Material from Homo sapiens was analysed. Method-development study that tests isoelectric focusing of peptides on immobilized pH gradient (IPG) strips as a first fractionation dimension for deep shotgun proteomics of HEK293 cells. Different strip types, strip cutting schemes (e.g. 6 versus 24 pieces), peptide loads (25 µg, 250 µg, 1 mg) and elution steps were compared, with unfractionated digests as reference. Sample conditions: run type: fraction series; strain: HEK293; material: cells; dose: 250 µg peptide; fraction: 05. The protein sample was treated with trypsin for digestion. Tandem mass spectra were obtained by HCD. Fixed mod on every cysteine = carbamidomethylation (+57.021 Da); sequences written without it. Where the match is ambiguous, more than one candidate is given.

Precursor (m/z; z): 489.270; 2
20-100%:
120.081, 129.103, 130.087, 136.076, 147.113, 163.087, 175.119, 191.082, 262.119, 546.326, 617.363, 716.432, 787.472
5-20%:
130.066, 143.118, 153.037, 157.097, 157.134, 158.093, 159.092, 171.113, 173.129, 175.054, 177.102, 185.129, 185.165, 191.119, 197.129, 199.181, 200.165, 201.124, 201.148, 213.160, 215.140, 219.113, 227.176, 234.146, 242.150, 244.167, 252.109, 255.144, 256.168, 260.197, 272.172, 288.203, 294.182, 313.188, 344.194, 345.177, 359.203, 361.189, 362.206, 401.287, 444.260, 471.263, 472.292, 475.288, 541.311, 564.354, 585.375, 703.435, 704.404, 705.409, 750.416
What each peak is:
147.113,y(1)+
234.146,y(2)+
362.206,y(3)+
475.288,y(4)+
546.326,y(5)+
617.363,y(6)+
716.432,y(7)+
787.472,y(8)+
191.082,b(1)+
262.119,b(2)+
361.189,b(3)+
129.103,y(1)-H2O+
130.087,y(1)-NH3+
344.194,y(3)-H2O+
345.177,y(3)-NH3+
163.087,a(1)+
143.118,AV-CO internal
157.134,AL-CO internal
171.113,AV internal
185.129,AL internal
242.150,LQ internal
256.168,AAL internal
313.188,ALQ internal
120.081,Imm-F
Possible identities:
1. (carb)-FAVAALQSK | 90%
Molecular formula: C44H72N12O13 | Theoretical neutral mass: 976.5342 Da | Share of listed intensity explained: 62% | Bond coverage: 8 of 8 | Species: Homo sapiens | Precursor neutral mass: 976.525 Da | Residues the ladder does not order: none